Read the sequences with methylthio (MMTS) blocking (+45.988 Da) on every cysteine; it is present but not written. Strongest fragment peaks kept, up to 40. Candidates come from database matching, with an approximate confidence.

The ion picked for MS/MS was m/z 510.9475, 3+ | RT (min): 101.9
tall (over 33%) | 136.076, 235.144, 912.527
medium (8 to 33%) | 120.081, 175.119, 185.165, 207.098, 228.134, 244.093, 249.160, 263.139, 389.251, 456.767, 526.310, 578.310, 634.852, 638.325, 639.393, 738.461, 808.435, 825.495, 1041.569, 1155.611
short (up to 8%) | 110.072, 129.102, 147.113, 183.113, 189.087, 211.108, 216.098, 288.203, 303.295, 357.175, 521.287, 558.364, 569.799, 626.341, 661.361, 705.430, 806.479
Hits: {"VYLNESSVLHTLR": "secure"}
Elemental formula: C68H111N19O21 | Calculated monoisotopic mass: 1529.8202 Da | Error: +0.3 ppm | Explained intensity: 76% | Bonds covered: 11 of 12 | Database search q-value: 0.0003 | Protein's organism: Mus musculus | Measured neutral mass: 1529.821 Da | Order not shown by the fragments: V1-Y2
Interpreted peaks:
m/z 110.072: imm(H)
m/z 136.076: imm(Y)
m/z 175.119: y1
m/z 216.098: internal-NE-CO
m/z 228.134: internal-LN
m/z 235.144: a2
m/z 244.093: internal-NE
m/z 263.139: b2
m/z 288.203: y2
m/z 357.175: internal-LNE
m/z 389.251: y3
m/z 456.767: y8^2
m/z 521.287: y9^2
m/z 526.310: y4
m/z 569.799: y10-NH3^2
m/z 578.310: y10^2
m/z 626.341: y11-NH3^2
m/z 634.852: y11^2
m/z 639.393: y5
m/z 738.461: y6
m/z 825.495: y7
m/z 912.527: y8
m/z 1041.569: y9
m/z 1155.611: y10

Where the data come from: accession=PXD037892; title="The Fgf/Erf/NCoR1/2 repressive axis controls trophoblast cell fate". The sample under study is from Mus musculus. Experimental condition: strain: TSGFP trophoblast stem cell line; material: trophoblast stem cells; genotype: Tbl1x-3xFlag overexpression; treatment: PD0325901; dose: 3 µM; extract: anti-FLAG co-immunoprecipitation of nuclear extract, on-bead digest; method: Q Exactive HF. Digested with trypsin. Fragment ions were generated by HCD.